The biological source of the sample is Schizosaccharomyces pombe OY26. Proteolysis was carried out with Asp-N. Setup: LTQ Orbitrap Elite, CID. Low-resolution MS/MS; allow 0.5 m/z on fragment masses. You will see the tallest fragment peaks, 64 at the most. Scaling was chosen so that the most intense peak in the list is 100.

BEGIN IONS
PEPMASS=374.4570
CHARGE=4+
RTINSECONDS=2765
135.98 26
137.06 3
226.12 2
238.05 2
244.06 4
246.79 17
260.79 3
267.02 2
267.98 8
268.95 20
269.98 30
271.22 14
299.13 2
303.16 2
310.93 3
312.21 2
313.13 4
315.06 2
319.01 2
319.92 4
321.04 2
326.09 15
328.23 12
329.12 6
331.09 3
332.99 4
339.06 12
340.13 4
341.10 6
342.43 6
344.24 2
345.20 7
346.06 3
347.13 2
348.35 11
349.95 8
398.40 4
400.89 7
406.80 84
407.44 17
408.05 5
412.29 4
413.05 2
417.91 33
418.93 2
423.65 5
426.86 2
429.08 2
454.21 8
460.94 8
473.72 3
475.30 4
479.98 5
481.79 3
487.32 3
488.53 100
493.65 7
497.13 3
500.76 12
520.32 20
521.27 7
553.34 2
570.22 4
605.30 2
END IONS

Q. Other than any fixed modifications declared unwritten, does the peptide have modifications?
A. No.

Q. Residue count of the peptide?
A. Residues: 12.

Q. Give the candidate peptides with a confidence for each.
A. DKIYYNRPGKQL
Assignment confidence: very strong
Next best: n/a

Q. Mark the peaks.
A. 135.98 Y immonium, 244.06 b2, 326.09 y8 3+, 339.06 b3-H2O, 406.80 y7 2+, 417.91 y10 3+, 460.94 y11 3+, 488.53 y8 2+, 520.32 b4, 521.27 b4 13C

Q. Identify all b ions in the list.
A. b2 and b4.

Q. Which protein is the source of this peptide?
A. Sulfite reductase [NADPH] subunit beta (sir1, Q1K9C2), residues 827 to 838.

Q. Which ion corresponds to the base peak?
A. m/z 488.53 is y8 2+: the last 8 residues (YNRPGKQL), charge 2+.

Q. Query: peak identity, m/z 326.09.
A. Ion: y8 3+. m/z: 326.09. Corresponds to the last 8 residues (YNRPGKQL), charge 3+.